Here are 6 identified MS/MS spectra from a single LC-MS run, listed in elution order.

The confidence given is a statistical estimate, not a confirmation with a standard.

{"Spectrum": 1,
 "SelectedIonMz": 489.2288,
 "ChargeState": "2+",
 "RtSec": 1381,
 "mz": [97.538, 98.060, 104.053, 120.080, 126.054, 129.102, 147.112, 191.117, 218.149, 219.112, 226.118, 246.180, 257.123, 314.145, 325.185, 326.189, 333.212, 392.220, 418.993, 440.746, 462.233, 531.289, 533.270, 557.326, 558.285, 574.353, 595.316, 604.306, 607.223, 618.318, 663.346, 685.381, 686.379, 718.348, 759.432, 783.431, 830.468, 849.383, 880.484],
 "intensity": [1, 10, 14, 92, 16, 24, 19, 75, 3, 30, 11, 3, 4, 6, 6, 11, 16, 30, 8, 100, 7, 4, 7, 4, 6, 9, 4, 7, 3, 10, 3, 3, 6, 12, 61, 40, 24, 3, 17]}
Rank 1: GAMNAAWEK, 90%
Precursor mass error: -0.6 ppm | Stretches of unproven order: G1-A2, W7-E8
Interpreted peaks: 104.053 is immonium M; 129.102 is y1-H2O; 147.112 is y1; 462.233 is y3; 533.270 is y4; 604.306 is y5; 718.348 is y6; 849.383 is y7
Probably co-isolated: FAGQQLSVK [z=2] - 219.112 is b2; 246.180 is y2; 333.212 is y3; 574.353 is y5; 759.432 is y7; 830.468 is y8

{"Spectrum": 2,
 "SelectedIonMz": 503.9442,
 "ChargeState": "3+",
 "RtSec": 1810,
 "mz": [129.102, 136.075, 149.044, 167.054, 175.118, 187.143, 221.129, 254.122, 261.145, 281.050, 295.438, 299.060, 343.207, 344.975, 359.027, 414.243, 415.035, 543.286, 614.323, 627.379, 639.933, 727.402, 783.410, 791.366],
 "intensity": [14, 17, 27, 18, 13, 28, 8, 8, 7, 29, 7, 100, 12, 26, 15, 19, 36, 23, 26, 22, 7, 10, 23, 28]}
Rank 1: FAHAATLAIAEAPAR, 90%
Precursor mass error: +0.5 ppm | Stretches of unproven order: F1-A8, P13-A14
Interpreted peaks: 175.118 is y1; 343.207 is y3; 414.243 is y4; 543.286 is y5; 614.323 is y6; 727.402 is y7; 783.410 is b8

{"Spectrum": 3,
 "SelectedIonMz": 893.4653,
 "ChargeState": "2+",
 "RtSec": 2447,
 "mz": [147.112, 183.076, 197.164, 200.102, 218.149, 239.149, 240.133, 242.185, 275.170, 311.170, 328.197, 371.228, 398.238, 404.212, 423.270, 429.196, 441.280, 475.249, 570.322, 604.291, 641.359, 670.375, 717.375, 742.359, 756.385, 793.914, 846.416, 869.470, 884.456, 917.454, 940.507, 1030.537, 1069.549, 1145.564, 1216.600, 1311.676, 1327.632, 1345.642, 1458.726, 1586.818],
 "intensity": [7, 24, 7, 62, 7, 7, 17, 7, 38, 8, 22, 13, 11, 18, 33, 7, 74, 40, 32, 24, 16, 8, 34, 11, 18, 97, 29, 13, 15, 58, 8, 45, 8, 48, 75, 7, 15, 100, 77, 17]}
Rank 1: AQKLEADLAELEAEGAK, 99%
Precursor mass error: +0.2 ppm | Stretches of unproven order: A1-Q2
Interpreted peaks: 147.112 is y1; 183.076 is b2-NH3; 200.102 is b2; 218.149 is y2; 242.185 is int KL; 275.170 is y3; 311.170 is b3-NH3; 328.197 is b3; 371.228 is int KLE; 404.212 is y4; 423.270 is b4-H2O; 429.196 is int LEAD; 441.280 is b4; 475.249 is y5; 570.322 is b5; 604.291 is y6; 641.359 is b6; 717.375 is y7; 756.385 is b7; 793.914 is y15++; 846.416 is y8; 869.470 is b8; 884.456 is precursor-H2O++; 917.454 is y9; 940.507 is b9; 1030.537 is y10; 1069.549 is b10; 1145.564 is y11; 1216.600 is y12; 1311.676 is b12; 1327.632 is y13-H2O; 1345.642 is y13; 1458.726 is y14; 1586.818 is y15

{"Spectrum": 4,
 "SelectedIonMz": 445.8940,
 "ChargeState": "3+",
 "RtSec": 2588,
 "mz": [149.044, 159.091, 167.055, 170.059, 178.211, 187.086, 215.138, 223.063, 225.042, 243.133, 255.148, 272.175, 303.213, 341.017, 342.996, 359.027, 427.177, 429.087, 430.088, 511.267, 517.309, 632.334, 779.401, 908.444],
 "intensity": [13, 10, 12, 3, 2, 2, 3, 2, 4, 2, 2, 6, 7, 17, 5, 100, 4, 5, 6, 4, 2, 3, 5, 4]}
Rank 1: GAWLEFDVDKR, 99%
Precursor mass error: -1.3 ppm | Stretches of unproven order: G1-W3, V8-D9, K10-R11
Interpreted peaks: 159.091 is immonium W; 303.213 is y2; 511.267 is y8++; 517.309 is y4; 632.334 is y5; 779.401 is y6; 908.444 is y7

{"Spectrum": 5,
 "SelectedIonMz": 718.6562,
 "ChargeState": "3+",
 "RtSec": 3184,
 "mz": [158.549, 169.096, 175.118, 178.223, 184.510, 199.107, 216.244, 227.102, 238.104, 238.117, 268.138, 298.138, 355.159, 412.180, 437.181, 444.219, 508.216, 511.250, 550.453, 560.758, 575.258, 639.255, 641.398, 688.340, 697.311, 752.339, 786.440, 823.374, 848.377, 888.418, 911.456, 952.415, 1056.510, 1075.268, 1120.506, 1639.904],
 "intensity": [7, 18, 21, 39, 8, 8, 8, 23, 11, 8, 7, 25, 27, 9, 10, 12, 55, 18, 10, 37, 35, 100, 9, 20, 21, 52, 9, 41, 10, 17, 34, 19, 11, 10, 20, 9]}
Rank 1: DAPEQGVYSSPAEAIMAM[+15.9949]DR, 90%
Precursor mass error: +2.9 ppm | Stretches of unproven order: D1-V7, Y8-S10, P11-A12, M18-D19
Interpreted peaks: 169.096 is int AP; 175.118 is y1; 199.107 is int PE-CO; 227.102 is int PE; 298.138 is int APE; 355.159 is int PEQ; 412.180 is int PEQG; 437.181 is y3; 444.219 is y4-CH4SO; 508.216 is y4; 511.250 is int PEQGV; 560.758 is y10++; 575.258 is y5-CH4SO; 639.255 is y5; 688.340 is y6-CH4SO; 697.311 is b7; 752.339 is y6; 823.374 is y7; 888.418 is y8-CH4SO; 952.415 is y8; 1056.510 is y10-CH4SO; 1120.506 is y10

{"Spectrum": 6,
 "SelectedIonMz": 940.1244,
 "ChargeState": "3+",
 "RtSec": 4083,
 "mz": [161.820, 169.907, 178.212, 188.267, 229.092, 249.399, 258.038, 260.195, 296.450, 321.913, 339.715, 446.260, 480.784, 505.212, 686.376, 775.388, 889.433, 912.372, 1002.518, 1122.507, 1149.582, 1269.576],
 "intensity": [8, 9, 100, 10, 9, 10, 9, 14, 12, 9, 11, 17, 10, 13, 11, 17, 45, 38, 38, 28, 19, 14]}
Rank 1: DKDM[+15.9949]TYAAPLFVTAEFINNNTGEIK, 90%
Precursor mass error: -0.6 ppm | Stretches of unproven order: D1-A8, V12-E15, N19-T21, G22-E23, I24-K25
Interpreted peaks: 229.092 is int NN; 260.195 is y2; 446.260 is y4; 505.212 is b9++; 775.388 is y7; 889.433 is y8; 912.372 is b8; 1002.518 is y9; 1122.507 is b10; 1149.582 is y10; 1269.576 is b11

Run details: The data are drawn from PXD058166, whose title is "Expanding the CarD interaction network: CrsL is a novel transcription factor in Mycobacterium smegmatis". Organism: Mycolicibacterium smegmatis. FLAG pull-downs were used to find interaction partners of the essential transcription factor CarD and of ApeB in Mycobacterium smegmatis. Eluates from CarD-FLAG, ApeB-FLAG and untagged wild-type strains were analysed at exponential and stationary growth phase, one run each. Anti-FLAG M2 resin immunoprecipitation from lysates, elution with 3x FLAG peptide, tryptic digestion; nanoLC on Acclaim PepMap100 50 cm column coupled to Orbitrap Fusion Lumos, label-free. Recorded for this sample: material: cells; genotype: CarD-FLAG; treatment: anhydrotetracycline induction; dose: 1 ng/mL anhydrotetracycline; time: exponential phase (6 h); medium: Middlebrook 7H9 with 0.2% glycerol and 0.05% Tween 80; extract: anti-FLAG immunoprecipitation eluate. Peptides were generated by digestion with trypsin. Spectra were recorded on Orbitrap Fusion Lumos using HCD fragmentation.